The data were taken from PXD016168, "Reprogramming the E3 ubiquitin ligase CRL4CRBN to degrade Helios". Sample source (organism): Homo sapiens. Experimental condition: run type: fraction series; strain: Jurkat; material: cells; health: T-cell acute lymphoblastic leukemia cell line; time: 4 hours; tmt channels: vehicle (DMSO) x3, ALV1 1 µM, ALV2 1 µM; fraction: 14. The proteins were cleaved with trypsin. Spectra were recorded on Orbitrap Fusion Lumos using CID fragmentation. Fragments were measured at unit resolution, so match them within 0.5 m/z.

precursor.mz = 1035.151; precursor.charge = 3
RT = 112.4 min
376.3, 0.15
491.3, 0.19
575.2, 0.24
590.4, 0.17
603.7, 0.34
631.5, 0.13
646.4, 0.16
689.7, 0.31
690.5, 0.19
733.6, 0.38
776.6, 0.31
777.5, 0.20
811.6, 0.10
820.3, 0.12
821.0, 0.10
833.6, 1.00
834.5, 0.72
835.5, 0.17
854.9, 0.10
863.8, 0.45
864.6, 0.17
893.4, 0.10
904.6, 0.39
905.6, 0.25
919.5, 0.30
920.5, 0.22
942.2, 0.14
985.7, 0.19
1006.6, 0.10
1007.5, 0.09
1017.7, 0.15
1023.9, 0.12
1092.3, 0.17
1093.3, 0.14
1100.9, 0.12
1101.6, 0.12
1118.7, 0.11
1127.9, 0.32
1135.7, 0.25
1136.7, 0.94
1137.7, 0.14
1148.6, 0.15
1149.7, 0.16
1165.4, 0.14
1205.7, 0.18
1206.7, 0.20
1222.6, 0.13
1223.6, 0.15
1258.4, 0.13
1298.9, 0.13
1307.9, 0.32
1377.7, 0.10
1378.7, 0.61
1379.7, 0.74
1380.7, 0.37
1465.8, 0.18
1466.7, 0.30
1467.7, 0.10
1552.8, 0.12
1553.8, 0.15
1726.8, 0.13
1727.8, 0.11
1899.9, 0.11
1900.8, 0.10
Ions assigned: 376.3 is y1; 491.3 is y2; 590.4 is y3; 833.6 is y6; 904.6 is y7; 1148.6 is y9; 575.2 is y9++; 1205.7 is y10; 603.7 is y10++; 1377.7 is y12; 689.7 is y12++; 646.4 is b4; 919.5 is b6; 1006.6 is b7; 1135.7 is b8; 1222.6 is b9; 1378.7 is b11; 1465.8 is b12; 1552.8 is b13; 1726.8 is b15; 1100.9 is b20++; 776.6 is y5 or y14++; 811.6 is b14-H2O++ or y15-NH3++; 820.3 is y15++ or b14++; 863.8 is y16++ or b15++; 905.6 is y7 iso1; 920.5 is b6 iso1; 1727.8 is b15 iso1
Best match: [TMT6plex]-SEEASWSESGVSSSSGDGPFAGGEVDK[TMT6plex] 0.99
Modifications: a TMT 6/10/11-plex tag on the N-terminus and a TMT 6/10/11-plex tag on K27
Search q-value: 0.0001
Protein match: GRIP and coiled-coil domain-containing protein 1 (GCC1, Q96CN9)
Location: 130-156
Precursor neutral mass: 3102.431 Da
Stretches of unproven order: S1-A4, S5-W6, G10-V11, G16-D17, P19-F20, G22-E24